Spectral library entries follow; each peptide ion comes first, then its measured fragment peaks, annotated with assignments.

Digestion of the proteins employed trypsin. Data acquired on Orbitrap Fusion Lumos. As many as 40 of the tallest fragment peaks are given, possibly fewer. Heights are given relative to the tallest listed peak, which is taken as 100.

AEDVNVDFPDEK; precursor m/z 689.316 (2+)
120.08 55 Imm-F
129.10 92 y1-H2O
130.09 26 y1-NH3
133.04 52
136.08 55
147.11 62 y1
173.09 48 a2
175.12 49
187.11 36
201.09 46 b2
201.12 49
218.15 32
229.09 38
240.13 24
258.14 30 y2-H2O
276.16 37 y2
311.17 25
314.21 33
316.11 87 b3
331.14 24
341.09 54
359.10 26
418.27 32
488.23 100 y4
635.30 57 y5
644.33 78
680.35 39
750.33 43 y6
759.35 29
802.46 33
818.42 23
849.40 26 y7
863.40 84
872.44 24
889.50 87
963.44 56 y8
976.49 51
1001.47 25
1047.53 36
1177.54 28 y10
Probability: 99%

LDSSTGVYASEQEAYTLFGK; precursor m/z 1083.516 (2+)
175.12 30
181.10 17
201.12 36 a2
203.07 26 internal-DS
204.13 58 y2
215.14 26 internal-TL
228.10 23
229.12 52 b2
233.16 23
240.10 24 internal-EQ-H2O
243.13 23
244.16 23
249.09 19
258.11 36 internal-EQ
258.14 23 internal-TGV
270.11 20
315.13 21
316.15 28 b3
351.20 98 y3
430.15 18
440.18 20
464.29 48 y4
545.22 27
565.33 80 y5
660.34 26
708.29 24
728.40 69 y6
779.32 24
799.44 42 y7
862.35 24
904.40 17
928.48 37 y8
1025.42 20
1056.52 20 y9
1185.57 30 y10
1272.61 73 y11
1343.64 99 y12
1506.71 100 y13
1605.76 22 y14
1662.81 26 y15
Probability: 99%